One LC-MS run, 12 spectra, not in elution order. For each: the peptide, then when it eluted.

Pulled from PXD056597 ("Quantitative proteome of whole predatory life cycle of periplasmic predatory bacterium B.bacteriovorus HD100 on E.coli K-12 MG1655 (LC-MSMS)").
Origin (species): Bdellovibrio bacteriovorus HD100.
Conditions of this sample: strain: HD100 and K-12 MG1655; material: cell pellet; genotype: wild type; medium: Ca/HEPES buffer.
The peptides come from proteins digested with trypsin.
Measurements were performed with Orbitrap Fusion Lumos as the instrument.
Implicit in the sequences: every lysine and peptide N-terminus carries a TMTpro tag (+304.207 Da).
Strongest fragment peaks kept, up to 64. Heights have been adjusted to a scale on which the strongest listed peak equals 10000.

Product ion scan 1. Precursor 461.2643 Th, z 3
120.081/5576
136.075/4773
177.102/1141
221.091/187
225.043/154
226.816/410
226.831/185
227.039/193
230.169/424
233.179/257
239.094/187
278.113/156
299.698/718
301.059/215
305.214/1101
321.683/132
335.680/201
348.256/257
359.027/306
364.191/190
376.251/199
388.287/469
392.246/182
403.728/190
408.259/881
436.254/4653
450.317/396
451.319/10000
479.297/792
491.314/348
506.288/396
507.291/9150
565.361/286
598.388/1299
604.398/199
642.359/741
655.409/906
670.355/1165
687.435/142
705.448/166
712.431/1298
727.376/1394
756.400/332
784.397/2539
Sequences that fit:
1) MAYGGFK: 99%
Labelled peaks:
* 120.081 = imm(F)
* 136.075 = imm(Y)
* 221.091 = int YG
* 278.113 = int YGG
* 299.698 = y2++
* 305.214 = intact tag
* 408.259 = a1
* 436.254 = b1
* 451.319 = y1
* 479.297 = a2
* 507.291 = b2
* 598.388 = y2
* 642.359 = a3
* 655.409 = y3
* 670.355 = b3
* 712.431 = y4
* 727.376 = b4
* 756.400 = a5
* 784.397 = b5
Elution time: 62.1 minutes

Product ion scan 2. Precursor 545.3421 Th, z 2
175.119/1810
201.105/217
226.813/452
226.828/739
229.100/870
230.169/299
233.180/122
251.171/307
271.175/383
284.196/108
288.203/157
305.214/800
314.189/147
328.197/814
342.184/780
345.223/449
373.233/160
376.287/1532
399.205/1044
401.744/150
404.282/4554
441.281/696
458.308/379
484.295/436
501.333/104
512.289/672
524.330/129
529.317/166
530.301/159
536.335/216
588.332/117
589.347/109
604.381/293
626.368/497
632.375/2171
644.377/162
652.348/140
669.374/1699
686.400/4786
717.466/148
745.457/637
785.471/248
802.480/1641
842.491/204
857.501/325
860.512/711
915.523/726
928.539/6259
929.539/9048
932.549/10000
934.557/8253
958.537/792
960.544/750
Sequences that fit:
1) VPMIGIR: 99%
Labelled peaks:
* 175.119 = y1
* 271.175 = y2-NH3
* 284.196 = int IGI
* 288.203 = y2
* 305.214 = intact tag
* 328.197 = y3-NH3
* 342.184 = int PMI
* 345.223 = y3
* 376.287 = a1
* 399.205 = int PMIG
* 404.282 = b1
* 441.281 = y4-NH3
* 458.308 = y4
* 501.333 = b2
* 512.289 = int PMIGI
* 536.335 = parent-H2O++
* 589.347 = y5
* 604.381 = a3
* 632.375 = b3
* 669.374 = y6-NH3
* 686.400 = y6
* 717.466 = a4
* 745.457 = b4
* 802.480 = b5
Elution time: 69.8 minutes

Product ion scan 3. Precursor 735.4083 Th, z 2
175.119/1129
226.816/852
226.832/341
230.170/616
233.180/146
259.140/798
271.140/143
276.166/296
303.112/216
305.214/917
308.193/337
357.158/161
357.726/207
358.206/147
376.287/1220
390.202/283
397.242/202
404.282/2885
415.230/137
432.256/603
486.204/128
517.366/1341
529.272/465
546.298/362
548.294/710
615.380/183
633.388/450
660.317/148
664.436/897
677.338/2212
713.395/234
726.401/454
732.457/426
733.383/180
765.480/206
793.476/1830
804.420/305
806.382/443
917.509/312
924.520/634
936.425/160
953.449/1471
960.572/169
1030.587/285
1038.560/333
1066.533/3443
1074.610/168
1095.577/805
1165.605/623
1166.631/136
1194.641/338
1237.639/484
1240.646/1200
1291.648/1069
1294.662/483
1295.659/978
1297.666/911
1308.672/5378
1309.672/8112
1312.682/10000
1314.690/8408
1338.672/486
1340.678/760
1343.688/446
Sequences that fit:
1) VLFEMNGVTR: 99%
Labelled peaks:
* 175.119 = y1
* 259.140 = y2-NH3
* 271.140 = int NGV
* 276.166 = y2
* 303.112 = int MNG
* 305.214 = intact tag
* 358.206 = y3-NH3
* 376.287 = a1
* 390.202 = int LFE
* 404.282 = b1
* 415.230 = y4-NH3
* 432.256 = y4
* 517.366 = b2
* 529.272 = y5-NH3
* 546.298 = y5
* 660.317 = y6-NH3
* 664.436 = b3
* 677.338 = y6
* 726.401 = parent-H2O++
* 765.480 = a4
* 793.476 = b4
* 806.382 = y7
* 924.520 = b5
* 936.425 = y8-NH3
* 953.449 = y8
* 1038.560 = b6
* 1066.533 = y9
* 1095.577 = b7
* 1194.641 = b8
Elution time: 75.7 minutes

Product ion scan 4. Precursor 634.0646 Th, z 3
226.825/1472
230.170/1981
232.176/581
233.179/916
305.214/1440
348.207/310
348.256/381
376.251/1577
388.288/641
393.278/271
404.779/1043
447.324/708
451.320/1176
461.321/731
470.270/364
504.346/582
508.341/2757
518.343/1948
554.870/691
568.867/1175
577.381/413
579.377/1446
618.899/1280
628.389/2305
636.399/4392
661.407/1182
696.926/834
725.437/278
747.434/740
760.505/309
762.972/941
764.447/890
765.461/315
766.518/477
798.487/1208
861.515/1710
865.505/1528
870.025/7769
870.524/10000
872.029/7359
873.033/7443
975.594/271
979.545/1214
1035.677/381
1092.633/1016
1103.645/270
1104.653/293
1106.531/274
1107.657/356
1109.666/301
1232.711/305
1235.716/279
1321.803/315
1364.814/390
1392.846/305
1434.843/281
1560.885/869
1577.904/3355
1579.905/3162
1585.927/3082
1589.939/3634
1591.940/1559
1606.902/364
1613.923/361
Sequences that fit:
1) AKLNTQGAGK: 99%
Labelled peaks:
* 305.214 = intact tag
* 348.256 = a1
* 376.251 = b1
* 404.779 = b2++
* 451.320 = y1
* 461.321 = b3++
* 508.341 = y2
* 518.343 = b4++
* 568.867 = b5++
* 579.377 = y3
* 628.389 = parent-NH3+++
* 636.399 = y4
* 661.407 = b7++
* 696.926 = b8++
* 725.437 = b9++
* 747.434 = y5-NH3
* 762.972 = y9++
* 865.505 = y6
* 979.545 = y7
* 1035.677 = b4
* 1092.633 = y8
* 1321.803 = b7
* 1392.846 = b8
Elution time: 43.5 minutes

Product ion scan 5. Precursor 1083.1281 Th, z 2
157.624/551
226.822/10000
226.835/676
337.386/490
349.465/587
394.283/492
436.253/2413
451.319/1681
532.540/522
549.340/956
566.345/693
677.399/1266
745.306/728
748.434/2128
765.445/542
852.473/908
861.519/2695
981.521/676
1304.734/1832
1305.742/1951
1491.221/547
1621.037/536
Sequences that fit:
1) MLQALPLIESGAADK: 99%
Labelled peaks:
* 436.253 = b1
* 451.319 = y1
* 549.340 = b2
* 566.345 = y2
* 677.399 = b3
* 748.434 = b4
* 765.445 = y5
* 852.473 = y6
* 861.519 = b5
* 981.521 = y7
* 1304.734 = y10
* 1305.742 = y10 isotope
Elution time: 86.9 minutes

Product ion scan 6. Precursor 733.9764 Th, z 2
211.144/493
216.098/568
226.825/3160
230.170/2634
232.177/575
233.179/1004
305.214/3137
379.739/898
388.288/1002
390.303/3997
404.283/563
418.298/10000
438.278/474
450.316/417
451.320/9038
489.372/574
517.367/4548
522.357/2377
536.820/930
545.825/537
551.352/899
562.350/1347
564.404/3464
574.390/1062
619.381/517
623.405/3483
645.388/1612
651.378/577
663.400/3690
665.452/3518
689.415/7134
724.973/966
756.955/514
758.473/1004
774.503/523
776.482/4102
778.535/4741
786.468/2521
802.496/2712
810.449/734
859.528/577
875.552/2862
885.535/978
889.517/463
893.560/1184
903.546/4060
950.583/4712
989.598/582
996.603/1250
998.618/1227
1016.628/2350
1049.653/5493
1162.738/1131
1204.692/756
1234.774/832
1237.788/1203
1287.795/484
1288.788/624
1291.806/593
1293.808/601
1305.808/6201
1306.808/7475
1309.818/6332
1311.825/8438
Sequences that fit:
1) IVGDLTLK: 90%
2) LVGDLTLK: 5%
Leucine and isoleucine cannot be told apart here.
Labelled peaks, taking the likeliest candidate:
* 305.214 = intact tag
* 390.303 = a1
* 418.298 = b1
* 438.278 = y5-H2O++
* 451.320 = y1
* 489.372 = a2
* 517.367 = b2
* 564.404 = y2
* 574.390 = b3
* 665.452 = y3
* 689.415 = b4
* 724.973 = parent-H2O++
* 774.503 = a5
* 778.535 = y4
* 802.496 = b5
* 875.552 = y5-H2O
* 885.535 = b6-H2O
* 893.560 = y5
* 903.546 = b6
* 950.583 = y6
* 998.618 = b7-H2O
* 1016.628 = b7
* 1049.653 = y7
Apparently also in the isolation window: SGLTIVNTNPLYTAK/3 at m/z 734.10, with y2 522.357, b3 562.350, y3 623.405, b4 663.400, b5 776.482, y4 786.468, b7 989.598, y6 996.603, b9 1204.692
Elution time: 77.3 minutes

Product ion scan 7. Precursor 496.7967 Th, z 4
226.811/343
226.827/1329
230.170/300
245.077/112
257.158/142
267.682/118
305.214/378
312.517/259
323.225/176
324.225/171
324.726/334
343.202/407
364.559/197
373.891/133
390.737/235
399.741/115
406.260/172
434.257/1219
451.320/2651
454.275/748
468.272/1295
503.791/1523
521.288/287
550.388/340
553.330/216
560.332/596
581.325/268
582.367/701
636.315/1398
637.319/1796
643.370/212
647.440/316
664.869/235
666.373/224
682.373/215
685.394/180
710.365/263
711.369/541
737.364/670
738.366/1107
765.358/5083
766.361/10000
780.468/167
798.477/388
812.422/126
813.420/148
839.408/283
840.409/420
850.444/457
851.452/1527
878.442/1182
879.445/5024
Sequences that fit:
1) AHATIHALPSVMK: 99%
Labelled peaks:
* 257.158 = b2++
* 305.214 = intact tag
* 312.517 = b6+++
* 343.202 = b4++
* 373.891 = b8+++
* 390.737 = b5-H2O++
* 399.741 = b5++
* 451.320 = y1
* 468.272 = b6++
* 503.791 = b7++
* 560.332 = b8++
* 643.370 = b10-H2O++
* 685.394 = b4
* 780.468 = b5-H2O
* 798.477 = b5
Elution time: 56.2 minutes

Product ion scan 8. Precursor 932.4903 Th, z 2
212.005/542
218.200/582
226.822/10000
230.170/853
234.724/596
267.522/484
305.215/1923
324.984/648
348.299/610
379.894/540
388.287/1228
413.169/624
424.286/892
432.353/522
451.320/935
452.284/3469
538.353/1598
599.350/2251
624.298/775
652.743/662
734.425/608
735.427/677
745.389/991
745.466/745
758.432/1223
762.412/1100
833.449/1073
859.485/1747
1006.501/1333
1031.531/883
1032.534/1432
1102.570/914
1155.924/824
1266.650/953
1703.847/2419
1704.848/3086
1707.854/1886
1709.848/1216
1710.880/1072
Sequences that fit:
1) FFYAGDTGYSK: 99%
Labelled peaks:
* 305.215 = intact tag
* 424.286 = a1
* 451.320 = y1
* 452.284 = b1
* 538.353 = y2
* 599.350 = b2
* 734.425 = a3
* 758.432 = y4
* 762.412 = b3
* 833.449 = b4
* 859.485 = y5
* 1031.531 = y7
* 1102.570 = y8
Elution time: 73.2 minutes

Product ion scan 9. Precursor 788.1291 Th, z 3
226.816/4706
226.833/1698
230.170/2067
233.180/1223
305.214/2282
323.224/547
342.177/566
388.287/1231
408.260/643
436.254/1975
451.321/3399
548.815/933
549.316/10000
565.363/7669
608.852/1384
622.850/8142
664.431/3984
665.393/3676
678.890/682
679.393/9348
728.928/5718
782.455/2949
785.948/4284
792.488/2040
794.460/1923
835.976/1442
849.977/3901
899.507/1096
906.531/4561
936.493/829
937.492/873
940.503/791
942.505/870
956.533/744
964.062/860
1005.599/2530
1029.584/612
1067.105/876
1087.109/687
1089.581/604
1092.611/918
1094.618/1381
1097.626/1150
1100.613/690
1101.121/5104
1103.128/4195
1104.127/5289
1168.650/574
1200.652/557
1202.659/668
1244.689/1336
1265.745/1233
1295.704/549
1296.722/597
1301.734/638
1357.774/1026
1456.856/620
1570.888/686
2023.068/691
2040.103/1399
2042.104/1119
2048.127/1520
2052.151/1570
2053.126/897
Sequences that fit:
1) MGKGDFIVNQVNK: 99%
Labelled peaks:
* 305.214 = intact tag
* 342.177 = int VNQ
* 408.260 = a1
* 436.254 = b1
* 451.321 = y1
* 549.316 = b5++
* 565.363 = y2
* 622.850 = b6++
* 664.431 = y3
* 679.393 = b7++
* 728.928 = b8++
* 782.455 = parent-NH3+++
* 785.948 = b9++
* 792.488 = y4
* 849.977 = b10++
* 899.507 = b11++
* 906.531 = y5
* 956.533 = b12++
* 964.062 = y12++
* 1005.599 = y6
* 1097.626 = b5
* 1244.689 = b6
* 1265.745 = y8
* 1357.774 = b7
* 1456.856 = b8
* 1570.888 = b9
Elution time: 66.2 minutes

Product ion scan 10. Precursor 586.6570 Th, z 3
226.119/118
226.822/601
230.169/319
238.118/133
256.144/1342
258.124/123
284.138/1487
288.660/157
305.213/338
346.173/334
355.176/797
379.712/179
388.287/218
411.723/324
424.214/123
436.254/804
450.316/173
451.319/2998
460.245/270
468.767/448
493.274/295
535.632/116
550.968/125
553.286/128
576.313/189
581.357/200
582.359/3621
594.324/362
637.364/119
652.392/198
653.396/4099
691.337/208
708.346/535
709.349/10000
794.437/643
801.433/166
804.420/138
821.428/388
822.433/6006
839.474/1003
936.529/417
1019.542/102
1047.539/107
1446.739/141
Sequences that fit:
1) MGTDLPWAMK: 99%
Labelled peaks:
* 256.144 = int PW-CO
* 258.124 = int WA
* 284.138 = int PW
* 305.213 = intact tag
* 355.176 = int PWA
* 411.723 = y4-NH3++
* 436.254 = b1
* 451.319 = y1
* 468.767 = y5++
* 493.274 = b2
* 576.313 = b3-H2O
* 582.359 = y2
* 594.324 = b3
* 653.396 = y3
* 691.337 = b4-H2O
* 709.349 = b4
* 794.437 = a5
* 804.420 = b5-H2O
* 822.433 = b5
* 839.474 = y4
* 936.529 = y5
Elution time: 82.5 minutes

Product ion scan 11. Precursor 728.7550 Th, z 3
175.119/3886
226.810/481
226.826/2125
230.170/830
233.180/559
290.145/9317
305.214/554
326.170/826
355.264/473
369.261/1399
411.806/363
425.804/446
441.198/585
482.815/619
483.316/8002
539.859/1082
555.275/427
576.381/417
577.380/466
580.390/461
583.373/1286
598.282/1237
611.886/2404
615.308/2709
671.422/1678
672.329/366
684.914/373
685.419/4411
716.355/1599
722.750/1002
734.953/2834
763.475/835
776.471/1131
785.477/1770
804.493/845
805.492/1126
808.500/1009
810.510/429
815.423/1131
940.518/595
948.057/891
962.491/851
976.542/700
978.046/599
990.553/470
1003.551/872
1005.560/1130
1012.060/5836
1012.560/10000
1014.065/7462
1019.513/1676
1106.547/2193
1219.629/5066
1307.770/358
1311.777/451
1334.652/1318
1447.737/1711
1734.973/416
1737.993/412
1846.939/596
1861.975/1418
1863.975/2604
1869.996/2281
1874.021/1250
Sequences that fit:
1) KLDLSGFVTPLDDR: 99%
Labelled peaks:
* 175.119 = y1
* 290.145 = y2
* 305.214 = intact tag
* 326.170 = int PLD
* 369.261 = b1++
* 425.804 = b2++
* 441.198 = int PLDD
* 483.316 = b3++
* 539.859 = b4++
* 583.373 = b5++
* 598.282 = y5-NH3
* 611.886 = b6++
* 615.308 = y5
* 685.419 = b7++
* 716.355 = y6
* 722.750 = parent-H2O+++
* 734.953 = b8++
* 776.471 = b9-H2O++
* 785.477 = b9++
* 815.423 = y7
* 948.057 = b12++
* 962.491 = y8
* 1019.513 = y9
* 1106.547 = y10
* 1219.629 = y11
* 1334.652 = y12
* 1447.737 = y13
Elution time: 82.1 minutes

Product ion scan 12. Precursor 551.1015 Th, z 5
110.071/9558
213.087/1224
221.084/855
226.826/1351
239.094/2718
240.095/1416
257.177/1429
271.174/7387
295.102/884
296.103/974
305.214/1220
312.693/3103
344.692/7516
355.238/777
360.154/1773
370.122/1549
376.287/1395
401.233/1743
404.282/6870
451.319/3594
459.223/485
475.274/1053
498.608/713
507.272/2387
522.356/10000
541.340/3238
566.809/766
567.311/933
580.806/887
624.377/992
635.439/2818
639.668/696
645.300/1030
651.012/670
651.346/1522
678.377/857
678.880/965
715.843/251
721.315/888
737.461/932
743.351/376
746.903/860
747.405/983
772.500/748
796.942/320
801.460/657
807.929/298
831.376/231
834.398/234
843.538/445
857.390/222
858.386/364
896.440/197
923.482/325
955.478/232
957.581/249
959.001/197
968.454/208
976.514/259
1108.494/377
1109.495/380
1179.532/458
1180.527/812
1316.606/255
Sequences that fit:
1) VHM[Oxidation]LPDFVHFNHNAHIAK: 99%
Labelled peaks:
* 110.071 = imm(H)
* 213.087 = int PD
* 271.174 = b2++
* 305.214 = intact tag
* 344.692 = b3++
* 360.154 = int PDF
* 376.287 = a1
* 401.233 = b4++
* 404.282 = b1
* 451.319 = y1
* 459.223 = int PDFV
* 507.272 = b6++
* 522.356 = y2
* 541.340 = b2
* 580.806 = b7++
* 624.377 = b3-CH4SO
* 635.439 = y3
* 651.012 = y14+++
* 651.346 = y14+++ isotope
* 678.377 = y9++
* 678.880 = y9++ isotope
* 737.461 = b4-CH4SO
* 743.351 = int PDFVHF
* 746.903 = y10++
* 747.405 = y10++ isotope
* 772.500 = y4
* 801.460 = b4
* 843.538 = y5
* 957.581 = y6
Elution time: 62.1 minutes